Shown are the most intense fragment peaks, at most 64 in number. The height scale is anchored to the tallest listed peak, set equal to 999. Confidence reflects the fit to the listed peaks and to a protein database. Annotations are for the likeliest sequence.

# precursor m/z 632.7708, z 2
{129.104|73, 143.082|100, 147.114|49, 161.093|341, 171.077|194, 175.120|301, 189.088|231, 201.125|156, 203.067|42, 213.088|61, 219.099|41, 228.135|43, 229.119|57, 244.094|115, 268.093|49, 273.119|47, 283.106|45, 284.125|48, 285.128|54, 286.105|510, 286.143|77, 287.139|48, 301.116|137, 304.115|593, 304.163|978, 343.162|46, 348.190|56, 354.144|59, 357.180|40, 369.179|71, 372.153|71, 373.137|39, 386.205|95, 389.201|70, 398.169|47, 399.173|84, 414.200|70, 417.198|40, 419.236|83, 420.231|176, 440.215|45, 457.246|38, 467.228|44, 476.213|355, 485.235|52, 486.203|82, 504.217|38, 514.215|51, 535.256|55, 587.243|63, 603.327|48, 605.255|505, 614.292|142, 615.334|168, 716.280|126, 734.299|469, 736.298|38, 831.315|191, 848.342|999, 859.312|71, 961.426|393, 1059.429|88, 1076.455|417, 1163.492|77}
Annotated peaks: y1 +R = 175.12 | y2 +E = 304.16 | y4 +GD = 476.21 | y5 +E = 605.26 | y6 +E = 734.30 | y7 +N = 848.34 | y8 +L = 961.43 | y9 +D = 1076.46 | y10 +S = 1163.49 | b2 +TS = 189.09 | b3 +D = 304.12 | b4 +L = 417.20 | y2-NH3 = 287.14 | y5-H2O = 587.24 | y7-NH3 = 831.32 | y9-NH3 = 1059.43 | b2-H2O = 171.08 | b3-H2O = 286.11 | b5-NH3 = 514.22 | a2 = 161.09 | internal DL-CO = 201.13 | internal SD = 203.07 | internal LN = 228.14 | internal DL = 229.12 | internal NE = 244.09 | internal DLN = 343.16 | internal LNE = 357.18 | internal NEE = 373.14
Call: TSDLNEEGDER
Estimated probability: 99%
Close rivals: none found
Mods: none
Theoretical neutral mass: 1263.5215 Da
Precursor error: +4.4 ppm
Intensity explained: 74%
Cleavages seen: 9 of 10
Cleavage: one end was not made by the enzyme

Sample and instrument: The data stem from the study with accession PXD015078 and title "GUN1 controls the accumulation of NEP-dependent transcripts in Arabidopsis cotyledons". Source species: Arabidopsis thaliana. Experimental condition: strain: Col-0; genotype: wild type; material: seedlings (cotyledons); treatment: lincomycin; time: 6 days after sowing; extract: soluble protein fraction. For digestion, trypsin was used. The measurements were made on Q Exactive.